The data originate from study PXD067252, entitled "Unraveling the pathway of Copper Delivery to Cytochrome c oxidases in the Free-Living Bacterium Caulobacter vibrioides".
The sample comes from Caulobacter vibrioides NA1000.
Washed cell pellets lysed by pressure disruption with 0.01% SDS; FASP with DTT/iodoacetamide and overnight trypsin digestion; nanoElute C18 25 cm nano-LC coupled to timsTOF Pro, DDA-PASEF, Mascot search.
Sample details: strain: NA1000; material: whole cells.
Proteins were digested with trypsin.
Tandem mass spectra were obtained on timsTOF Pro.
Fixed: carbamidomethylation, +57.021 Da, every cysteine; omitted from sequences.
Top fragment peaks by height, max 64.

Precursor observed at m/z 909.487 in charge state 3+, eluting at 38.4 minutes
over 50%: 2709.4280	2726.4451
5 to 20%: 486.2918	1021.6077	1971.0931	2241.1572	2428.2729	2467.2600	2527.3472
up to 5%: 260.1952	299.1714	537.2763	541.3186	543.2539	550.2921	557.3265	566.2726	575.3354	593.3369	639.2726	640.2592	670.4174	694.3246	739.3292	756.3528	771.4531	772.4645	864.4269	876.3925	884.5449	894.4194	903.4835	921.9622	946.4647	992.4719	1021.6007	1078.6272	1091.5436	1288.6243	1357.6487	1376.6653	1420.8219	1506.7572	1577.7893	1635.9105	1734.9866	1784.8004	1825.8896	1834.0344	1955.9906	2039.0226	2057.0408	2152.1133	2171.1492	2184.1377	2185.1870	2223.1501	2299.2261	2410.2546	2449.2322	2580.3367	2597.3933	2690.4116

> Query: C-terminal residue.
Lysine (K)

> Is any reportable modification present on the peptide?
None to report.

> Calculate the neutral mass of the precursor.
2725.439 Da [(m/z − 1.00728) × 3].

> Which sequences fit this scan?
QAVENDVHVVGASSLAAGHLTLAPELK
Match confidence: 0.99

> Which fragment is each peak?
[(260.1952, "y2 +LK"), (486.2918, "y4 +PE"), (557.3265, "y5 +A"), (670.4174, "y6 +L"), (771.4531, "y7 +T"), (884.5449, "y8 +L"), (1021.6007, "y9 +H"), (1078.6272, "y10 +G"), (575.3354, "y11++ +A"), (1420.8219, "y14 +SLA"), (1635.9105, "y17 +GAS"), (1734.9866, "y18 +V"), (1834.0344, "y19 +V"), (1971.0931, "y20 +H"), (2185.1870, "y22 +DV"), (2299.2261, "y23 +N"), (2428.2729, "y24 +E"), (2527.3472, "y25 +V"), (299.1714, "b3 +QAV"), (756.3528, "b7"), (992.4719, "b9 +HV"), (1091.5436, "b10 +V"), (1506.7572, "b15"), (1577.7893, "b16 +A"), (921.9622, "b19++ +AGH"), (1955.9906, "b20 +L"), (2057.0408, "b21 +T"), (2241.1572, "b23 +LA"), (2467.2600, "b25 +PE"), (2580.3367, "b26 +L"), (2410.2546, "y24-H2O"), (639.2726, "b6-H2O"), (640.2592, "b6-NH3"), (739.3292, "b7-NH3"), (876.3925, "b8-NH3"), (537.2763, "b10-H2O++"), (566.2726, "b11-NH3++"), (1288.6243, "b13-H2O"), (1376.6653, "b14-NH3"), (1825.8896, "b19-NH3"), (2039.0226, "b21-H2O"), (2152.1133, "b22-H2O"), (2223.1501, "b23-H2O"), (2449.2322, "b25-H2O"), (903.4835, "precursor-H2O+++"), (2726.4451, "precursor")]